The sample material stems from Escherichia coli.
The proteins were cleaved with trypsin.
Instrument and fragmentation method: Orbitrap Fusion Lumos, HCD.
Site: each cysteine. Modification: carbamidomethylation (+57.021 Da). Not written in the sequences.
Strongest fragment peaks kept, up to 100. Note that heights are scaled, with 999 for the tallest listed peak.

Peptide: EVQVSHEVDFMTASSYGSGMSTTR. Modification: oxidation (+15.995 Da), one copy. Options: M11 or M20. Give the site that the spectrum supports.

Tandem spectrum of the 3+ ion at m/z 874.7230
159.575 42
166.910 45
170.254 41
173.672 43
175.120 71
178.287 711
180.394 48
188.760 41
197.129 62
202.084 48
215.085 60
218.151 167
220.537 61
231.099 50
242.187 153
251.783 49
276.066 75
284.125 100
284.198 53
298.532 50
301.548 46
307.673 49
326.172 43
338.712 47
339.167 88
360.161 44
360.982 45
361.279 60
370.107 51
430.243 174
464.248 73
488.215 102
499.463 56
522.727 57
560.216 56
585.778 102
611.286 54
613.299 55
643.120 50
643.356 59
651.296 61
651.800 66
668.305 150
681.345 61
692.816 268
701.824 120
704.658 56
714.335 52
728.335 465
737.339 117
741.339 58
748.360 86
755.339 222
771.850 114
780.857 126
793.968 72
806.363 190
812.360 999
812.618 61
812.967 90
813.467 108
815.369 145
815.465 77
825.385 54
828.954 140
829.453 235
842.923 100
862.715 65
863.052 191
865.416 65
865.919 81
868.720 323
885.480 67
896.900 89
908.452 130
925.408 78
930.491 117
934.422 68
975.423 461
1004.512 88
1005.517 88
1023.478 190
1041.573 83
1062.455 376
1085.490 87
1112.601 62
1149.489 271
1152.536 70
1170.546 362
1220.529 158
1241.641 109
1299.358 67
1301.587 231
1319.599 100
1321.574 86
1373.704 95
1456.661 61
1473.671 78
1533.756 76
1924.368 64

With the modification at M20, the peptide reads EVQVSHEVDFMTASSYGSGM(+15.99)STTR. The signal assigned to y8 at 812.360, y9 at 975.423 and y10 at 1062.455 is compatible with M20 and not with M11.

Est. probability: 0.99
What each peak is:
ion	m/z
y1	175.120
internal GSG	202.084
b3-H2O	339.167
y4	464.248
y9++	488.215
y10-H2O++	522.727
b10++	585.778
y5	611.286
b11++	651.296
b11++ iso1	651.800
y6	668.305
b12-H2O++	692.816
b12++	701.824
b13-H2O++	728.335
b13++	737.339
y8-CH4SO	748.360
y7	755.339
b14-H2O++	771.850
b14++	780.857
y8	812.360
b15-H2O++	815.369
p-H2O+++	868.720
b16-H2O++	896.900
b8	908.452
b17-H2O++	925.408
b17++	934.422
y9	975.423
b9	1023.478
y10	1062.455
y11-CH4SO	1085.490
y11	1149.489
b10-H2O	1152.536
b10	1170.546
y12	1220.529
b11	1301.587
y13	1321.574
b13	1473.671